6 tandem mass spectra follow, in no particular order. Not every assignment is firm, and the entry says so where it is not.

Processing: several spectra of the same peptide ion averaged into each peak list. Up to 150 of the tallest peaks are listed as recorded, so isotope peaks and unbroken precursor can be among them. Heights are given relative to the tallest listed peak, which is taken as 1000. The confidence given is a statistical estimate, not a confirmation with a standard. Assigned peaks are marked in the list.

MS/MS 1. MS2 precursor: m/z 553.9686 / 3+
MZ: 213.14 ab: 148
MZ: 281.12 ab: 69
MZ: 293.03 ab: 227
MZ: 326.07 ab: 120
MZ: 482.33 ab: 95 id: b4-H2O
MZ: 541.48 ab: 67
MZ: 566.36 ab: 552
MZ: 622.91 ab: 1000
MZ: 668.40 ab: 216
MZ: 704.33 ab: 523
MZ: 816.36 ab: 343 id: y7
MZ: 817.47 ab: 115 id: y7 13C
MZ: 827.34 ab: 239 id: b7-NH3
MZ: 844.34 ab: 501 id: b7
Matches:
- KEELETNLSTNLIR	0.60

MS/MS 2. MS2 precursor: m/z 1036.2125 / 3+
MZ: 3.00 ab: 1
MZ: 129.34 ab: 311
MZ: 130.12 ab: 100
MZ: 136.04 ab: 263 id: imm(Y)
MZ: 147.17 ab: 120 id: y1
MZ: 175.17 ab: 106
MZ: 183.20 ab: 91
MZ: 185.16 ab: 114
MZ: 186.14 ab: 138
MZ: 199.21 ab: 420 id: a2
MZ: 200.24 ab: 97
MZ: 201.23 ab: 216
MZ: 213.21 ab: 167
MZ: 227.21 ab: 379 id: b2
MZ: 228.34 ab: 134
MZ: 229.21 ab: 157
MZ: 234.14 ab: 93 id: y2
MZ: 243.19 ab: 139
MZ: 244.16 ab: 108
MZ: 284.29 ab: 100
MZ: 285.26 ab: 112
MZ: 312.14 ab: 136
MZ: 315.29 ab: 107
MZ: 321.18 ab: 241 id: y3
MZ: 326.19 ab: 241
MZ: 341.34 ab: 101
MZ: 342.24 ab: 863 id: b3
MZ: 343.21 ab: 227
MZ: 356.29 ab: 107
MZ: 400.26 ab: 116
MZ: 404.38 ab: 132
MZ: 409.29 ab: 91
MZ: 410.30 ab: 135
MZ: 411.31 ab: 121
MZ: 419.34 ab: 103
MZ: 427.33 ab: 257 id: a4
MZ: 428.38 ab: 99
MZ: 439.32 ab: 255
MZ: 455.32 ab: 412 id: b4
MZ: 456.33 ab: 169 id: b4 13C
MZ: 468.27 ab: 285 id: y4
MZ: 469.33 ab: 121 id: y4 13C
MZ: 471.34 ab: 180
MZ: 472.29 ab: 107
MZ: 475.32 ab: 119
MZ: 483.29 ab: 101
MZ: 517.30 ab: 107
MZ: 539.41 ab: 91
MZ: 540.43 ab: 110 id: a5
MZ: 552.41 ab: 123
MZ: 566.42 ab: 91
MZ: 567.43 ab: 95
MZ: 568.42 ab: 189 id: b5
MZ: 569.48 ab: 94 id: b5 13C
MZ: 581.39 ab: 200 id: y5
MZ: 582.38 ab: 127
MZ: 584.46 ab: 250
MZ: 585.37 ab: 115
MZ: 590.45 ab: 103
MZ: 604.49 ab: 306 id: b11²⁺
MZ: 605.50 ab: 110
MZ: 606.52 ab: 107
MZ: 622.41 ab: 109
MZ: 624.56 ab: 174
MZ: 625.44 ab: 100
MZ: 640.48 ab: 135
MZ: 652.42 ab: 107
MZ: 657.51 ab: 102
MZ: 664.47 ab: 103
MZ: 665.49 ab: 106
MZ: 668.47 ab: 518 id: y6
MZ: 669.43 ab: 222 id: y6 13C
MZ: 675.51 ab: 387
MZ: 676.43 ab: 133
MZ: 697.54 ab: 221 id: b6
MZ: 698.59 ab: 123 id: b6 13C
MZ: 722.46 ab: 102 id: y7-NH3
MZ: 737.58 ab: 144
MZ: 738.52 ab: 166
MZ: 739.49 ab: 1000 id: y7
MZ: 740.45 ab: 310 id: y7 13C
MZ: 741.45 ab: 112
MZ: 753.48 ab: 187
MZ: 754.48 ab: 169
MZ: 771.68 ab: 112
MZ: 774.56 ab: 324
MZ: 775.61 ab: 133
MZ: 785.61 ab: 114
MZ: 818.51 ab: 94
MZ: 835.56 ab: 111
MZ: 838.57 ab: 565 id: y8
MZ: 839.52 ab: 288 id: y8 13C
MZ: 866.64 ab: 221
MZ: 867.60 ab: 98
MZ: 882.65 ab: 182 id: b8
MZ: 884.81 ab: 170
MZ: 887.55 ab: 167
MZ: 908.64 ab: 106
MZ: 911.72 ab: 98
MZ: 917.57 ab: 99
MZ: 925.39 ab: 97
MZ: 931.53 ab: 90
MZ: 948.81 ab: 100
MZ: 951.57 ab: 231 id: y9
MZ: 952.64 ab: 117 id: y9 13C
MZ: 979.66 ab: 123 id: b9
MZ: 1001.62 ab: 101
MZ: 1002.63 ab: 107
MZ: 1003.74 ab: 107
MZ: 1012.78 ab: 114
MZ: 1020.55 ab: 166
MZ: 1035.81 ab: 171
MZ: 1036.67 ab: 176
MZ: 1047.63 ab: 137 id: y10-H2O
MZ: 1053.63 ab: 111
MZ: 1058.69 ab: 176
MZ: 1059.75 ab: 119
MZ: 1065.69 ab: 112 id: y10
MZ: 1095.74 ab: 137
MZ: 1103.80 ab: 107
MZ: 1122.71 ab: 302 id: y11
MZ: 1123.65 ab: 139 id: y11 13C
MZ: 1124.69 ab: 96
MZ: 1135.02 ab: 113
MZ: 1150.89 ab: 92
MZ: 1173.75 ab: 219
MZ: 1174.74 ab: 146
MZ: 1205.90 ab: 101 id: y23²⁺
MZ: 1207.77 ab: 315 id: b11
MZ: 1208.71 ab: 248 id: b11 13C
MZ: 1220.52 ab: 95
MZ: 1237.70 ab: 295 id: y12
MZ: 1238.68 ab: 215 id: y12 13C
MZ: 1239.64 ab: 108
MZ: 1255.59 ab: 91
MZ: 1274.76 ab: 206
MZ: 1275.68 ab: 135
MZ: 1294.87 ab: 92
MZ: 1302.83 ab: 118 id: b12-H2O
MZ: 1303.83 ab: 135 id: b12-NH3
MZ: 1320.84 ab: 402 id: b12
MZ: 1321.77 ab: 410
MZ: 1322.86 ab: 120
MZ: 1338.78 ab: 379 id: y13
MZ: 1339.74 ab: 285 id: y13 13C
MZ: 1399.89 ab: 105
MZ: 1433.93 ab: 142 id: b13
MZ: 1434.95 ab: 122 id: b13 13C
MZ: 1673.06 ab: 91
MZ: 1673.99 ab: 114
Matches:
- ILDILEGKPDLIIGN(+0.98)YTDGNLVASLM(+15.99)SSK	0.90
- ILDILEGKPDLIIGNYTDGN(+0.98)LVASLM(+15.99)SSK	0.10
The peaks do not settle the modification site.
Modifications: deamidation on N15 and oxidation on M26
Order not fixed by the main ion series: G7-K8, D10-L11, G14-Y16

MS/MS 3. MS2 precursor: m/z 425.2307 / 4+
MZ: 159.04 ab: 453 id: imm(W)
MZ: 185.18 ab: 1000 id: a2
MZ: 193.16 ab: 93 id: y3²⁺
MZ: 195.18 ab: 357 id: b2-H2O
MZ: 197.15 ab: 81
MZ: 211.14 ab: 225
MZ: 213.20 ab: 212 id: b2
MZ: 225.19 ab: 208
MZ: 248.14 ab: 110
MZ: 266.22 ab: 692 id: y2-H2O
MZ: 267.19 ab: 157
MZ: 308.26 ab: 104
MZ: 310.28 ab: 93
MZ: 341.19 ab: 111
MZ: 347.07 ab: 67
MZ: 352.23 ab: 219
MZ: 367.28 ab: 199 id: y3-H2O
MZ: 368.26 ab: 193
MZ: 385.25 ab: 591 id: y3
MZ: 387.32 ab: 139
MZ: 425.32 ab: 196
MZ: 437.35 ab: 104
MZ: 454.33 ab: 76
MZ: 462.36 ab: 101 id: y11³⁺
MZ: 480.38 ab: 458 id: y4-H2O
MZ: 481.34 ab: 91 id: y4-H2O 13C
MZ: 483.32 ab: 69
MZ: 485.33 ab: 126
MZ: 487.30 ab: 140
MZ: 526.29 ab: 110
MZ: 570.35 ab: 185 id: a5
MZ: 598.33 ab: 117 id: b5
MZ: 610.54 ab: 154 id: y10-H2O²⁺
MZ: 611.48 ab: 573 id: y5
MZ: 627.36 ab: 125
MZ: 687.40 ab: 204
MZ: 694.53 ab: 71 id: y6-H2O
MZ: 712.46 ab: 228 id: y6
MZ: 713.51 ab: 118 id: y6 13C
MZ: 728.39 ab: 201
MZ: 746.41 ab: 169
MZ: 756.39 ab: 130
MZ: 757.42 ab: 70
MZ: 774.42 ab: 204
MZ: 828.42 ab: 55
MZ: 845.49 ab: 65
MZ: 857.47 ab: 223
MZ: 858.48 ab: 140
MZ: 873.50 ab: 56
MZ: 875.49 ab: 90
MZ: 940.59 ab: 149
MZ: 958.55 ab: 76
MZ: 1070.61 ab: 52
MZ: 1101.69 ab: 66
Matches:
- IVTFHSDWTLLTHK	0.90
Modifications: none
Order not fixed by the main ion series: I1-V2, F4-H5, S6-W8, T12-K14

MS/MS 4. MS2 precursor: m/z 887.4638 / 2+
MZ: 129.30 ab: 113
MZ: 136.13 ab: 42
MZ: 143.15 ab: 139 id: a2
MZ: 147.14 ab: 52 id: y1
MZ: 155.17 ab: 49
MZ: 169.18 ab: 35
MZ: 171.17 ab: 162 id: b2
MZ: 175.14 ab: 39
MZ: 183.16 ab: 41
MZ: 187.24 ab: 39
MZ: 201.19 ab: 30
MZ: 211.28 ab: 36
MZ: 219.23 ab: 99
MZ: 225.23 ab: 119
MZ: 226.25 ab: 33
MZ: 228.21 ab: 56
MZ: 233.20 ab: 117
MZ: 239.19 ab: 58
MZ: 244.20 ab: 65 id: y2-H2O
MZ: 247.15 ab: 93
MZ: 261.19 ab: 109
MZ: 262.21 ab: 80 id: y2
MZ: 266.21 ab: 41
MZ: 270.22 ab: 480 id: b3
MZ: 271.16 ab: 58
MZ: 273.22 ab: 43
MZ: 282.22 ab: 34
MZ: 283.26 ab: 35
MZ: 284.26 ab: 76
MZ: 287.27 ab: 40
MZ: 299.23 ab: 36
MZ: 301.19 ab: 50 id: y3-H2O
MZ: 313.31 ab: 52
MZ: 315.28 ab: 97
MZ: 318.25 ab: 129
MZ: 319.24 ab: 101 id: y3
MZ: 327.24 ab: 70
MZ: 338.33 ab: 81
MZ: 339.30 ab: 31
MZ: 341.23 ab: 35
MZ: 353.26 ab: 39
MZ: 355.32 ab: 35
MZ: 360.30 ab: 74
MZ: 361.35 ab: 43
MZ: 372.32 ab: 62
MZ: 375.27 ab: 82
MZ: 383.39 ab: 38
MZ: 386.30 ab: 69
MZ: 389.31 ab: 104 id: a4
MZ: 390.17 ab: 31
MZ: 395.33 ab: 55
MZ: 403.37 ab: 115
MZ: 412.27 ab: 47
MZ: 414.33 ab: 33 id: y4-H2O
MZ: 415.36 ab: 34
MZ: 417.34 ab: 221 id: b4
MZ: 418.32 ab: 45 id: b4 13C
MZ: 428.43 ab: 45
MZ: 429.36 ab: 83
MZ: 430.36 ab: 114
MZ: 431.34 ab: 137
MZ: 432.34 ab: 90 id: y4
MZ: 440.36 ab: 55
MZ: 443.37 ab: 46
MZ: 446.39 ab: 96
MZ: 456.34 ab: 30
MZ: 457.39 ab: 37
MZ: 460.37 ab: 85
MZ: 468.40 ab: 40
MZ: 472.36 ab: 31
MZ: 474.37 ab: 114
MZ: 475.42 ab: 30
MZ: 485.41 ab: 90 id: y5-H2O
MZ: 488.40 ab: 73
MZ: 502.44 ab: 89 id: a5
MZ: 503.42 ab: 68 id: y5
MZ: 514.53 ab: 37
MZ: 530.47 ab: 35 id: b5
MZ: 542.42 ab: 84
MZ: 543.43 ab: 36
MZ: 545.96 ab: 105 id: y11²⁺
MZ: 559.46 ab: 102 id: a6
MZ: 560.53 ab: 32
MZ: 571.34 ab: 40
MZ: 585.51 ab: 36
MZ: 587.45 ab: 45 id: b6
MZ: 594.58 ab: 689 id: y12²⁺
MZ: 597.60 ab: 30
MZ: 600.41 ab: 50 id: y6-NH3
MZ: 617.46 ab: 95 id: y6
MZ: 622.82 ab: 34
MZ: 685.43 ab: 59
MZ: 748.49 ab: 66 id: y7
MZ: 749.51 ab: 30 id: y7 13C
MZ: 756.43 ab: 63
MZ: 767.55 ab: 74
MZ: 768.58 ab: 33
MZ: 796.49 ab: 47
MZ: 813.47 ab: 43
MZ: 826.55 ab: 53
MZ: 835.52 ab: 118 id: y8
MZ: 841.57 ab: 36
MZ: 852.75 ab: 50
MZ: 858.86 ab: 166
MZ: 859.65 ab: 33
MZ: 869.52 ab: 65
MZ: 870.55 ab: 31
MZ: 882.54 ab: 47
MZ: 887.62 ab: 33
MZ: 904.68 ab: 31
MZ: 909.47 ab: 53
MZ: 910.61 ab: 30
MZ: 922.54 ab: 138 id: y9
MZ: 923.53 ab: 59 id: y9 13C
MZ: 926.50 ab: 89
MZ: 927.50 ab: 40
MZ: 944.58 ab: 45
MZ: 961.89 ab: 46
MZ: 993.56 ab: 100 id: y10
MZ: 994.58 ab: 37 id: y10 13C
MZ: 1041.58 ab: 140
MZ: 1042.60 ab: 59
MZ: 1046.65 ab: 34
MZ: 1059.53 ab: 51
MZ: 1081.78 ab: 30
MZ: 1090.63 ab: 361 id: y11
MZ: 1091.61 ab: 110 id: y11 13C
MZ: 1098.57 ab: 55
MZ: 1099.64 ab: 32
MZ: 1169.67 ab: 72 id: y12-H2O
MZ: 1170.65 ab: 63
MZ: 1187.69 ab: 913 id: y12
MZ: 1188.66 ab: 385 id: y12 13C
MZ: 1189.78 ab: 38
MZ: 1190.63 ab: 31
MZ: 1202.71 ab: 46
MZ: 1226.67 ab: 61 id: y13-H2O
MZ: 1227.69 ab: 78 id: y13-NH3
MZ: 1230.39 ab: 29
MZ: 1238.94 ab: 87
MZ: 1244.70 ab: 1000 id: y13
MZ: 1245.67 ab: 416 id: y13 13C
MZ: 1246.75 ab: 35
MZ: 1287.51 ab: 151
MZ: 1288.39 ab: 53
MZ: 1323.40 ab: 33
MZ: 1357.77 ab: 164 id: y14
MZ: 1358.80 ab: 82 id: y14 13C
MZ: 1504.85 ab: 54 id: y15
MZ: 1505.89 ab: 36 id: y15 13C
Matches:
- GIVFLGPPASSMNALGDK	0.99
Modifications: none
Order not fixed by the main ion series: G1-I2

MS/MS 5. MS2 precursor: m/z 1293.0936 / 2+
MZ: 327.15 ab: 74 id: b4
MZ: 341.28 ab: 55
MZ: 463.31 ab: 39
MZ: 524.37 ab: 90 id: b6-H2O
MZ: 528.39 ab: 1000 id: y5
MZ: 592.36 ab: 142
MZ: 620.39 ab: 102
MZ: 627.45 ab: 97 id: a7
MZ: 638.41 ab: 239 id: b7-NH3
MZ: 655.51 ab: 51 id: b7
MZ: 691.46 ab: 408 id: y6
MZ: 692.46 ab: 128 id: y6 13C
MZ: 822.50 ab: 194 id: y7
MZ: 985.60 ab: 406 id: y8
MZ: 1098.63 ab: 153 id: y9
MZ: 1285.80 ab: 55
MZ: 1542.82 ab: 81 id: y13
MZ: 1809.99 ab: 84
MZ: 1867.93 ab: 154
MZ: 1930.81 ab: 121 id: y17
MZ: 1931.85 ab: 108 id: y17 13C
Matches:
- GPDGNTIGPSM(+15.99)GNSWIYMYPNGLK	0.80
- GPDGNTIGPSMGNSW(+15.99)IYMYPNGLK	0.05
The peaks do not settle the modification site.

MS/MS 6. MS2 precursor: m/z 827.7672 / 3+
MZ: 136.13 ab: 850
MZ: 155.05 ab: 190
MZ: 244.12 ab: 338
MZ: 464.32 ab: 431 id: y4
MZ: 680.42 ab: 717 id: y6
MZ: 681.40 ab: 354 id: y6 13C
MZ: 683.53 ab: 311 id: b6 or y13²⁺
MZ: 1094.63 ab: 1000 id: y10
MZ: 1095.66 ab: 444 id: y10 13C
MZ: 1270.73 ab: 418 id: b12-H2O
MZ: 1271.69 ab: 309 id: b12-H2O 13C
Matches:
- KNVLDLNDFGATVVDSISEFLGK	0.60

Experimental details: This sample is of Zea mays origin. The peptide ions were fragmented by HCD. The fragment scans are low resolution (about ±0.5 m/z).